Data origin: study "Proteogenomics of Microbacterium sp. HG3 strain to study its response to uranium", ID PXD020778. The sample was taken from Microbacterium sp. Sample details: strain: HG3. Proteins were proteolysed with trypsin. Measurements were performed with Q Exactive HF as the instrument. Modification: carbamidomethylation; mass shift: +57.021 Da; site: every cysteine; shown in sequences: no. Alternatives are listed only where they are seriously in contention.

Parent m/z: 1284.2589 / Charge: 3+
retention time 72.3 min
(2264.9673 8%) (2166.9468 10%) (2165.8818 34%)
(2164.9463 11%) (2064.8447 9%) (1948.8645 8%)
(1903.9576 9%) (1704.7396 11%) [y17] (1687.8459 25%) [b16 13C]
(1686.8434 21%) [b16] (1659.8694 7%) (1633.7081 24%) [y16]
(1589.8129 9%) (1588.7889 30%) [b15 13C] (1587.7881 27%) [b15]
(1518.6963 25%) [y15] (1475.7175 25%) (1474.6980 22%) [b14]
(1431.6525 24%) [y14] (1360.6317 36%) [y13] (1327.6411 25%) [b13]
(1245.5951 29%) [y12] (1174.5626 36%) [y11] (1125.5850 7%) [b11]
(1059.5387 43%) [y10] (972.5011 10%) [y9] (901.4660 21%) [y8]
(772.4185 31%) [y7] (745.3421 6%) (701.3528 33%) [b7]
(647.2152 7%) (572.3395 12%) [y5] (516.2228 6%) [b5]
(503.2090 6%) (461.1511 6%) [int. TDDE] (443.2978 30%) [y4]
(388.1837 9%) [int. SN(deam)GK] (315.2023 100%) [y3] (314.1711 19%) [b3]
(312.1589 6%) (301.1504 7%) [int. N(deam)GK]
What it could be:
- VVDSN(deam)GKPVDLSDFIVTDDEADSADADSAEAEEKPAK (95%)
PTMs: deamidation on N5 | Elemental formula: C161H252N40O69 | Calculated monoisotopic mass: 3849.7440 Da | Error: +2.8 ppm | Intensity explained: 81% | Order not shown by the fragments: V1-D3, S4-N5, G6-K7, P8-L11, S12-D13, T17-E20, A31-E32, P35-K37